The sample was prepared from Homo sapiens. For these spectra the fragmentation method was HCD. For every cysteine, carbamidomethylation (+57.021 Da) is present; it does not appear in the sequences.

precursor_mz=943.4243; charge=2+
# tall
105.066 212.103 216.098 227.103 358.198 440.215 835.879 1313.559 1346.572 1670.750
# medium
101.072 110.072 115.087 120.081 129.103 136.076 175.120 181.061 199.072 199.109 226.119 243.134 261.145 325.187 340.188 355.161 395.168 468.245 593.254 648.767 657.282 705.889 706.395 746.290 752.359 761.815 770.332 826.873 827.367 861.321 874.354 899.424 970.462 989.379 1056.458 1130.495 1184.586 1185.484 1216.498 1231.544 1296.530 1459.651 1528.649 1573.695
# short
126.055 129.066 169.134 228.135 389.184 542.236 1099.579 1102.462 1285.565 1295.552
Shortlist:
- SQPNLDTCAFHEQPEL	99%
PTMs: only the fixed ones; Elemental formula: C80H120N22O29S; Matched intensity: 64%; Measured neutral mass: 1884.834 Da
Identified fragments:
mz,ion
101.07,Imm-Q
110.07,Imm-H
120.08,Imm-F
199.07,b2-NH3+
199.11,int PE-CO
212.10,int PN
216.10,b2+
226.12,int QP
227.10,int PE
228.14,int NL
243.13,y2-H2O+
261.15,y2+
325.19,int PNL
340.19,y3-H2O+
355.16,int EQP
358.20,y3+
395.17,int HEQ
440.22,int PNLD
468.25,y4-H2O+
542.24,int FHEQ
752.36,y6+
826.87,y14-H2O++
827.37,y14-NH3++
835.88,y14++
899.42,y7+
970.46,y8+
1130.50,y9+
1231.54,y10+
1346.57,y11+
1459.65,y12+
1528.65,b13+
1573.70,y13+
1670.75,y14+